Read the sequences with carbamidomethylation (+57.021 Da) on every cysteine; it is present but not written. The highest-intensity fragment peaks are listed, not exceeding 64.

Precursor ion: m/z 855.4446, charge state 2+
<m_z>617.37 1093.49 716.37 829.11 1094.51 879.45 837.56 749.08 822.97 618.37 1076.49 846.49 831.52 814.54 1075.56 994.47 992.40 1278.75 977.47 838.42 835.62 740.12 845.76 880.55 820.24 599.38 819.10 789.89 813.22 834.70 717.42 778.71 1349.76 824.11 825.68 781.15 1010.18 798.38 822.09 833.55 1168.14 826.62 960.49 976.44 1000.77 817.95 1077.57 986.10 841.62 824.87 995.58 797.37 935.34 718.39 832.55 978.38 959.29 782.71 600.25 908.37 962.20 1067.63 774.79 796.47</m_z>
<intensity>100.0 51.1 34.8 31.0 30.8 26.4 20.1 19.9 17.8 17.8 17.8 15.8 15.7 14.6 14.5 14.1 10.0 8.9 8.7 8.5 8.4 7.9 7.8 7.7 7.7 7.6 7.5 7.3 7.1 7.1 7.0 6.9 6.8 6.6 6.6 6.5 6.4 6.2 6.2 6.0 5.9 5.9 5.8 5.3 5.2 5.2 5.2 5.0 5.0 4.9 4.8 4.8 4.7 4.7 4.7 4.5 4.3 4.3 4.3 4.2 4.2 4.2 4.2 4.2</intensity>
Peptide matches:
- NVFAGQTLYVPSGTQK 99%
Molecular formula: C77H120N20O24 | Theoretical neutral mass: 1708.8784 Da | Bond coverage: 7 of 15 | Observed mass: 1708.875 Da | Stretches of unproven order: N1-V2, G5-Q6, V10-K16
Interpreted peaks:
ion	m/z
y7	716.37
y8	879.45
y9	992.40
y10	1093.49
y12	1278.75
y13	1349.76
y14²⁺	749.08
b8	831.52
b9	994.47
b8-NH3	814.54
b9-H2O	976.44
b9-NH3	977.47
y6 or b6	617.37
b10-H2O or y10-H2O	1075.56
b10-NH3 or y10-NH3	1076.49
precursor-H2O²⁺	846.49
y7 M+1	717.42
b8 M+1	832.55
y8 M+1	880.55
b9-NH3 M+1	978.38
b9 M+1	995.58
y10 M+1	1094.51

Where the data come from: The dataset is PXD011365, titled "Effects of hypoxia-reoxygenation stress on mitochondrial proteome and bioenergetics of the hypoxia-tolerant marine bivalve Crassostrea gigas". The specimen is from Magallana gigas. Digestion: trypsin. The fragment scans are low resolution (about ±0.5 m/z).